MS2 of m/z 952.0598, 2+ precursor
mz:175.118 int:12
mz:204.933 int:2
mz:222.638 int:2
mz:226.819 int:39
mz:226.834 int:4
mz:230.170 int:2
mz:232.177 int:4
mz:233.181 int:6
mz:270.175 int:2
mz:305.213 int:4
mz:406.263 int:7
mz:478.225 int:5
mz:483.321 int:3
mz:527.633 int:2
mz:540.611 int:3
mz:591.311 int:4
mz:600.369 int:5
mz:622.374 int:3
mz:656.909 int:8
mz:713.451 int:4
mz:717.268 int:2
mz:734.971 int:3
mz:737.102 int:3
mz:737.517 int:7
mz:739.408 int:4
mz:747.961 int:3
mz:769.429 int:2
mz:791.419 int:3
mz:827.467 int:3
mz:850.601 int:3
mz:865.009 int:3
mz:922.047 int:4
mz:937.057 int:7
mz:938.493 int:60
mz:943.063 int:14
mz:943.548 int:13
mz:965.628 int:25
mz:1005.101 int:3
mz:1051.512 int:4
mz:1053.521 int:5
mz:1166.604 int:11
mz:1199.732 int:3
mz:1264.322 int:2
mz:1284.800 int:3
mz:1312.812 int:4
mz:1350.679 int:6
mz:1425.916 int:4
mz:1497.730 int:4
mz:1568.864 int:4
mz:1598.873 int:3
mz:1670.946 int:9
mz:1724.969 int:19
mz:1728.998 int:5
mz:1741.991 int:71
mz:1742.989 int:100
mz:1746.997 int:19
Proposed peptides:
1) [TMTpro]-K[TMTpro]IDFSLISSER | 99%
Share of listed intensity explained: 36%
Bond coverage: 8 of 10
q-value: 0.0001
Peaks accounted for: 175.118 is y(1); 478.225 is y(4); 591.311 is y(5); 791.419 is y(7); 938.493 is y(8); 1053.521 is y(9); 1166.604 is y(10); 737.517 is b(1); 850.601 is b(2); 965.628 is b(3); 1199.732 is b(5); 600.369 is b(5)²⁺; 1312.812 is b(6); 656.909 is b(6)²⁺; 713.451 is b(7)²⁺; 1728.998 is b(10); 865.009 is b(10)²⁺; 747.961 is b(8)-H2O²⁺; 943.063 is precursor-H2O²⁺; 943.548 is precursor-NH3²⁺; 305.213 is tag ion

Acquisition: Protein digestion was performed with trypsin. Note that the instrument was Orbitrap Fusion Lumos.